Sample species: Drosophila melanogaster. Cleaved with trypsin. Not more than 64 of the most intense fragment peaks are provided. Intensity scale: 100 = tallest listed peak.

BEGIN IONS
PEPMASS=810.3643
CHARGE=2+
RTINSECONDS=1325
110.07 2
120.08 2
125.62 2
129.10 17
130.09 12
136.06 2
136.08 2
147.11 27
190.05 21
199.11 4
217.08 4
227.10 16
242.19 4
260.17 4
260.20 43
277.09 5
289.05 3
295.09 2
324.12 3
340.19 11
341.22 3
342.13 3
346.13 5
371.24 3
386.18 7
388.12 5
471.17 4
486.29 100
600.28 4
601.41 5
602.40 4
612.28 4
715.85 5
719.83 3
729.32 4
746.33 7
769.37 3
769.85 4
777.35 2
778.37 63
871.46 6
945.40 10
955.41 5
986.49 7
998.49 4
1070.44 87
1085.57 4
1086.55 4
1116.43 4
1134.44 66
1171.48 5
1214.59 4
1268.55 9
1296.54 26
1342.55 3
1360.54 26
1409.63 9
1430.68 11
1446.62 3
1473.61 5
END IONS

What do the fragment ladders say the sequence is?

Since the precursor at m/z 810.3643 has charge 2+, its neutral mass is 1618.714 Da.

y-ion ladder, read starting at the C-terminus, from H2O plus a proton (19.018):
y1 147.11: +128.09 = K
y2 260.20: +113.09 = L/I
y4 486.29: +226.09 = tentatively E + P, order unknown
y 871.46: +385.17 = a gap (residues unknown)
y 986.49: +115.03 = D
y 1085.57: +99.08 = V
y 1430.68: +345.11 = a gap (residues unknown)
Delta mass, final y ion to intact peptide (MH+): 189.04 = M(+15.99) with the terminal +42.01

Here is the b series, read from the N-terminus and starting from a proton (1.007):
b1 190.05: +189.04 = M(+15.99) with the terminal +42.01
b2 277.09: +87.04 = S
b 1134.44: +857.35 = a gap (residues unknown)
b 1360.54: +226.10 = tentatively E + P, order unknown
b 1473.61: +113.07 = L/I
From the last b ion to the whole peptide (MH+ - H2O): 128.10 = K

Across the two ladders, b 277.09 to the complement of y 1085.57: 258.07 = tentatively E + E

So far the sequence reads (+42.01)-M(+15.99)S(258.07 Da)VD(385.17 Da)(226.10 Da)LK, with masses in place of the unread parts. L stands for leucine or isoleucine, which have the same mass.

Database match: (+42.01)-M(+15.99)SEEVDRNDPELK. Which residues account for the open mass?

EE accounts for the 258.07 gap (calc. 258.085).
RND accounts for the 385.17 gap (calc. 385.171).
PE accounts for the 226.10 gap (calc. 226.095).
Peptide mass: 1618.714 Da (calculated).

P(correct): 99%
Fragment assignments: [(129.10, "y1-18"), (130.09, "y1-17"), (147.11, "y1"), (190.05, "b1"), (199.11, "internal PE-28"), (217.08, "internal SE"), (227.10, "internal PE"), (242.19, "y2-18"), (260.20, "y2"), (277.09, "b2"), (340.19, "internal PEL"), (342.13, "b3-64"), (346.13, "internal SEE"), (386.18, "internal DRN"), (388.12, "b3-18"), (471.17, "b4-64"), (486.29, "y4"), (778.37, "p-64^2+"), (871.46, "y7"), (955.41, "b8-64"), (986.49, "y8"), (1070.44, "b9-64"), (1085.57, "y9"), (1116.43, "b9-18"), (1134.44, "b9"), (1214.59, "y10"), (1296.54, "b11-64"), (1360.54, "b11"), (1409.63, "b12-64"), (1430.68, "y12"), (1473.61, "b12")]